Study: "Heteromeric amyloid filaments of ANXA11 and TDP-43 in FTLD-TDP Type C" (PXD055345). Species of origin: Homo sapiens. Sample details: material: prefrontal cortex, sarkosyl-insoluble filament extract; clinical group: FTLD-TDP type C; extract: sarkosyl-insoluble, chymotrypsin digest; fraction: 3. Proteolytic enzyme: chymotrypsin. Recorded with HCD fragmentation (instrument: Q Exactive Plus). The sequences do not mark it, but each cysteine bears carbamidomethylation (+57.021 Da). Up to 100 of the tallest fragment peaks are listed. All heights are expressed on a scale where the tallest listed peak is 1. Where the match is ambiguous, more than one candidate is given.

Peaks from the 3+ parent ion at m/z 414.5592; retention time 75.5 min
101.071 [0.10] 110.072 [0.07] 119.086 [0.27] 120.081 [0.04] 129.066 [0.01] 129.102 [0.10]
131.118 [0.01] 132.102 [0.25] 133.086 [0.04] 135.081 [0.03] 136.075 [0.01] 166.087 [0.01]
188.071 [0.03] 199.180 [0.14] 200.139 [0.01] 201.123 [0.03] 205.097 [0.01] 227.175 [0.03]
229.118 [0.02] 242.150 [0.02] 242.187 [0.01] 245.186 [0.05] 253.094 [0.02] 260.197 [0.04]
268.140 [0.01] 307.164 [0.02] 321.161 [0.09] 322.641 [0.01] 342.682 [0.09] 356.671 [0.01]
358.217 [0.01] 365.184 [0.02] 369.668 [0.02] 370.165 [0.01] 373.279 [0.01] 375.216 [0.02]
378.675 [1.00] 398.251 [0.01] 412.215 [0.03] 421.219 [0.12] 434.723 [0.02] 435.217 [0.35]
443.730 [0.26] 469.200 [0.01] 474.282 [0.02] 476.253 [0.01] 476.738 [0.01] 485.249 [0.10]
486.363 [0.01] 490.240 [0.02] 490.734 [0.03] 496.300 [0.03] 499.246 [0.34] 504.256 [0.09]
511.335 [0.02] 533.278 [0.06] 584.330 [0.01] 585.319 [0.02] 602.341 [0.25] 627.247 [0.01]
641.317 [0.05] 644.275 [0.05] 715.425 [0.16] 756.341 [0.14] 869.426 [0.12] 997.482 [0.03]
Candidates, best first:
1) RAFEHDLQLL: firm
PTMs: none
Elemental formula: C56H88N16O16
Theoretical neutral mass: 1240.6564 Da
Intensity explained: 58%
Taxon: Homo sapiens
Observed mass: 1240.656 Da
Peak identities:
378.675  b6++
435.217  b7++
499.246  b8++
132.102  y1
756.341  b6
869.426  b7
101.071  imm(Q)
321.161  b5++
504.256  b4
110.072  imm(H)
641.317  b5
245.186  y2
120.081  imm(F)
490.734  b8-NH3++
227.175  y2-H2O
201.123  int DL-CO
997.482  b8
369.668  b6-H2O++
490.240  b8-H2O++
229.118  int DL
375.216  b3
242.150  int LQ
253.094  int HD
370.165  b6-NH3++
584.330  y5-NH3